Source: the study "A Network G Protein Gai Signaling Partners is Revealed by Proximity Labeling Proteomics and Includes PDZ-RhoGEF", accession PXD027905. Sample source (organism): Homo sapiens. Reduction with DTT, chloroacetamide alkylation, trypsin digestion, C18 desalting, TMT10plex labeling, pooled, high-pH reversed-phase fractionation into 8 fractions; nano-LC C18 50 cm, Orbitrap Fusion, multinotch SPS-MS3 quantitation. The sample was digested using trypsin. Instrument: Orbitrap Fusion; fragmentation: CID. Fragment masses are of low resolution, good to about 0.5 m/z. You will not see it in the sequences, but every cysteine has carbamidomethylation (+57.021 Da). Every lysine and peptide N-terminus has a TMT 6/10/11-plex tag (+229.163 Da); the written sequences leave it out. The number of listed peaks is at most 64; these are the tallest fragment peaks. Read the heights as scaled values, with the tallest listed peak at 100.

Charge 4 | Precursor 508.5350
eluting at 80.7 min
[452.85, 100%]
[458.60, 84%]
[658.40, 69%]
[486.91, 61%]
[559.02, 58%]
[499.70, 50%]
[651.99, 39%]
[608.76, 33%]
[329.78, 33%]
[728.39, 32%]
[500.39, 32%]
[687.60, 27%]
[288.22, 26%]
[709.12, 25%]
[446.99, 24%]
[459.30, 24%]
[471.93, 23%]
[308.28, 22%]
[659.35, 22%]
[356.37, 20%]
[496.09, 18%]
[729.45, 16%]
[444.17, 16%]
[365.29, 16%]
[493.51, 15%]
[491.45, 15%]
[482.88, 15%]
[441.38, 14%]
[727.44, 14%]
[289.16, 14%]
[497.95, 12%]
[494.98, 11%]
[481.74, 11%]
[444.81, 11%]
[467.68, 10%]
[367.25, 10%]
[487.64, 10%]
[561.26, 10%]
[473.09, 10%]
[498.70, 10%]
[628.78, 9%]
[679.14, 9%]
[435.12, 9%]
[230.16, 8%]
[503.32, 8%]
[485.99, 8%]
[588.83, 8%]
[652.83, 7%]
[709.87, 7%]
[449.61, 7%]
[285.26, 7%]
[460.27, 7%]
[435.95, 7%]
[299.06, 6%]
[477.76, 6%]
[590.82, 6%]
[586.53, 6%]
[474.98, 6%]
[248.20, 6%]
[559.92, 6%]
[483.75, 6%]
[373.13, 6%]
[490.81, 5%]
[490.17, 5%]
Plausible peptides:
#1 HFTNWTKPTSPTR, high, 99%
Mods: only the fixed ones
Chemical formula: C87[13C]8H145N23[15N]2O24
Mass error: +0.3 ppm
Organism: Homo sapiens
Precursor neutral mass: 2030.111 Da
Order taken from the database: F2-T3, T6-K7, T9-R13
Peak annotations: b(3)++ 308.28, y(6)++ 329.78, b(4)++ 365.29, b(1)+ 367.25, b(7)+++ or b(5)++ 458.60, y(8)++ 559.02, y(5)+ 561.26, y(9)++ 651.99, y(6)+ 658.40, y(6)+ M+1 659.35, b(7)++ 687.60, y(10)++ 709.12